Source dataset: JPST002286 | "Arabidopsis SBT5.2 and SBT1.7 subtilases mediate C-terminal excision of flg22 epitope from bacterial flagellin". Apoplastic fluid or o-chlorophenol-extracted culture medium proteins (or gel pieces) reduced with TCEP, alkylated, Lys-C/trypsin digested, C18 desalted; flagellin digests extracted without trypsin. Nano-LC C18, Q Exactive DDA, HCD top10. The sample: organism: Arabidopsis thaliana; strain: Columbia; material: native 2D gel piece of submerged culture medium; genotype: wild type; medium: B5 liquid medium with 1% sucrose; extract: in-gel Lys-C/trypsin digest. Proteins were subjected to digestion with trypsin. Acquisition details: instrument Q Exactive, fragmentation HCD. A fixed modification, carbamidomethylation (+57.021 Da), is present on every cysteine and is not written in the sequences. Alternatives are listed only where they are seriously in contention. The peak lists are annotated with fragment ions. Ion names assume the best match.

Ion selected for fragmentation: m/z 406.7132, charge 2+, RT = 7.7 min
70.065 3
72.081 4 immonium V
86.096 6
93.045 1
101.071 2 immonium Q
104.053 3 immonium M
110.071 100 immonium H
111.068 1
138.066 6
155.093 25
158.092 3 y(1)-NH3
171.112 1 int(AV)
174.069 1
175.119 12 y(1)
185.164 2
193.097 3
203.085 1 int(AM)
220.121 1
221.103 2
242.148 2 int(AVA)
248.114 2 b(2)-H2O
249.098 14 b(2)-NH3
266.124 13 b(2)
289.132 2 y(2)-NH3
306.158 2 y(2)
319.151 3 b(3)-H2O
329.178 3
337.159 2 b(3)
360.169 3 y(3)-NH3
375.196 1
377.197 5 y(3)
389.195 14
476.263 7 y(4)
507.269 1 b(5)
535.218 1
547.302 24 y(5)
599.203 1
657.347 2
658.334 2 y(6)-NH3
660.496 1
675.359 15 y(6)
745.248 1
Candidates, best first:
- HQAVAMR (prob. 0.99)
Calculated mass: 811.4123 Da
Bond coverage: 6 of 6
Observed mass: 811.412 Da